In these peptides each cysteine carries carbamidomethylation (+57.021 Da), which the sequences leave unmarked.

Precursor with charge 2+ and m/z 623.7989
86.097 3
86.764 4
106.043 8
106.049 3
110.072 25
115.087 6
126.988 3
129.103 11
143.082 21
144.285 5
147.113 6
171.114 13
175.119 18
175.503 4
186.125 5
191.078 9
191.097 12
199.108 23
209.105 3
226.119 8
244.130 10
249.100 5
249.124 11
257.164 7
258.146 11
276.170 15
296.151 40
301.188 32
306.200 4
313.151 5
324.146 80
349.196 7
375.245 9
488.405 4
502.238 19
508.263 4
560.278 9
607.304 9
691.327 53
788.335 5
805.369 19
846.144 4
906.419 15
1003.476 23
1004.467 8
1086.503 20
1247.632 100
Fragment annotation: a2 (115.087); y1-H2O (129.103); b2 (143.082); y1 (147.113); y2-H2O (186.125); b3-H2O (226.119); b3 (244.130); PTN internal (313.151); y10++ (502.238); y7 (691.327); y8-NH3 (788.335); y8 (805.369); y9 (906.419); y10 (1003.476); y11-H2O (1086.503)
Best candidate: AATPTNPSTDSGK (99%)
Calculated mass: 1245.5837 Da | Matched intensity: 32% | Cleavages seen: 6 of 12 | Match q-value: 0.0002 | Precursor neutral mass: 1245.583 Da | Order not shown by the fragments: P7-G12

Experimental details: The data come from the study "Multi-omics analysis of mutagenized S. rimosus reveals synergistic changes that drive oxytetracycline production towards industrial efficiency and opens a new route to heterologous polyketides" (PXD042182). Sample: Streptomyces rimosus subsp. rimosus. Sample details: material: cells. Proteolysis was carried out with trypsin. The instrument was Q Exactive HF. Charge deconvolution was applied to those fragments whose charge was readable.